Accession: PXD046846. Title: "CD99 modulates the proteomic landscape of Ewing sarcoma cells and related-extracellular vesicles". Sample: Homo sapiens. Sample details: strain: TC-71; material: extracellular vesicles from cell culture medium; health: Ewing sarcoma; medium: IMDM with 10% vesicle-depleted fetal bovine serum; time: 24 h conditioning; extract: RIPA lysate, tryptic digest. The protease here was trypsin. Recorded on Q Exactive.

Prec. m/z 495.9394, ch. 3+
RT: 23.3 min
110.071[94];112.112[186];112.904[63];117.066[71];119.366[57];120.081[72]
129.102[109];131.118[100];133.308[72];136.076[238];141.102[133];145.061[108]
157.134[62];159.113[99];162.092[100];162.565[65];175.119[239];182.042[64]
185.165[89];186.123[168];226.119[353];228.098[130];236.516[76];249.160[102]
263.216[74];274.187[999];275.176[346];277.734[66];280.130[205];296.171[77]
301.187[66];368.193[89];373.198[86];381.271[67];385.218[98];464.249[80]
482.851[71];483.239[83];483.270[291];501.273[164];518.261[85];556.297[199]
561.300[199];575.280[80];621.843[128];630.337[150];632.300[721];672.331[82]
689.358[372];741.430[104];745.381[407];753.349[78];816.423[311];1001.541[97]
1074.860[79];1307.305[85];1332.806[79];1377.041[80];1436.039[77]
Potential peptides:
- GSVIQK[Carbamidomethyl]ALGGEDVR: 0.90
Modified residues: carbamidomethylation on K6
Share of listed intensity explained: 47%
Cleavages seen: 10 of 13
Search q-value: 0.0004
Protein match: Alpha-2-HS-glycoprotein (AHSG, P12763)
Residues: 232-245
Protein's organism: Bos taurus
Neutral mass: 1484.796 Da
Order not shown by the fragments: G1-S2, I4-Q5, E11-D12
Interpreted peaks: y1 (175.119), y2 (274.187), y4 (518.261), y5 (575.280), y6 (632.300), y7 (745.381), y7²⁺ (373.198), y8 (816.423), y9 (1001.541), y9²⁺ (501.273), y11²⁺ (621.843), b2 (145.061), b7 (741.430), y10-H2O²⁺ (556.297), b3-H2O (226.119), a2 (117.066), internal QK[Carbamidomethyl]A (385.218)